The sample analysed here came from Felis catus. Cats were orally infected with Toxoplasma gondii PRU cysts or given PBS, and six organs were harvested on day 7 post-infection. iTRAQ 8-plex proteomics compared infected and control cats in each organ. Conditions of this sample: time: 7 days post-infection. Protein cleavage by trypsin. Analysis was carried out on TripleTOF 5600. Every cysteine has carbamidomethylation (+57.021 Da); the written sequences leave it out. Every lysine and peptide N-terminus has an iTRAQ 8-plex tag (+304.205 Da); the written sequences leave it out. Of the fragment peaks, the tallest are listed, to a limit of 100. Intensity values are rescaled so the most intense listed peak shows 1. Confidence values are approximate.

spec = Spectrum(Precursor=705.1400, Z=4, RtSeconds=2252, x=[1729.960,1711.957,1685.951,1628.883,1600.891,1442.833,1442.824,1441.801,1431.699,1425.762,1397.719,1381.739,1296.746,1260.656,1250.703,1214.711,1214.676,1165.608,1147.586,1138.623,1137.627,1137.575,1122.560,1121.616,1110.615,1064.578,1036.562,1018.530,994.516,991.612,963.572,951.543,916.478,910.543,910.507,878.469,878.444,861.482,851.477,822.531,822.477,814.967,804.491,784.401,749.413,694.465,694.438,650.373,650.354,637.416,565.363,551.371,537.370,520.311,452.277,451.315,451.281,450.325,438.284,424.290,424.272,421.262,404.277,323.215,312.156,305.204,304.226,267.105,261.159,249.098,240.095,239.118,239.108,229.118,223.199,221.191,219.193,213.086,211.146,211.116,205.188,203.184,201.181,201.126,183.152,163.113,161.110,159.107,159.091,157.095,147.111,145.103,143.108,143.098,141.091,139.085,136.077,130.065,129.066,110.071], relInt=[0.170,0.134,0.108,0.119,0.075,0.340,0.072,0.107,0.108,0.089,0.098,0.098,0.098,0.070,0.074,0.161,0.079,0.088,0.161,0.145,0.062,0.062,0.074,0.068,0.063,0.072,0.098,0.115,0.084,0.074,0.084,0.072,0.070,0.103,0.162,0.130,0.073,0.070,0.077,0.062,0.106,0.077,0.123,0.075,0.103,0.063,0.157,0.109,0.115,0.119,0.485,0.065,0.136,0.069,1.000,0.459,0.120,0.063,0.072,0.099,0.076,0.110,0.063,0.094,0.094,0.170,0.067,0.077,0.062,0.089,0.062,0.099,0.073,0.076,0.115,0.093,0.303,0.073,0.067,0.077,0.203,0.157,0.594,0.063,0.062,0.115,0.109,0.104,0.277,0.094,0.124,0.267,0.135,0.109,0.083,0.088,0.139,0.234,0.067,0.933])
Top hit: FIPLARPDVEWTHEQGSVK 0.99
Mods: only the fixed ones; Chemical formula: C115[13C]14H201N33[15N]2O35; Precursor error: -4.5 ppm; Share of listed intensity explained: 38%; Bonds covered: 10 of 18; From protein: Deoxynucleoside triphosphate triphosphohydrolase SAMHD1 (SAMHD1, A0ABI8AJ15); Species: Felis catus
Ions assigned: b1 452.277 | imm H 110.071 | b2 565.363 | y1 451.315 | b10 1442.833 | imm W 159.091 | b12 1729.960 | b8 1214.711 | y4 694.438 | a2 537.370 | b12-H2O 1711.957 | y5-H2O 804.491 | y3 637.416 | b11 1628.883 | a1 424.290 | b9-NH3 1296.746 | internal PDV 312.156 | b11(2+) 814.967 | internal PLAR 438.284 | y6 951.543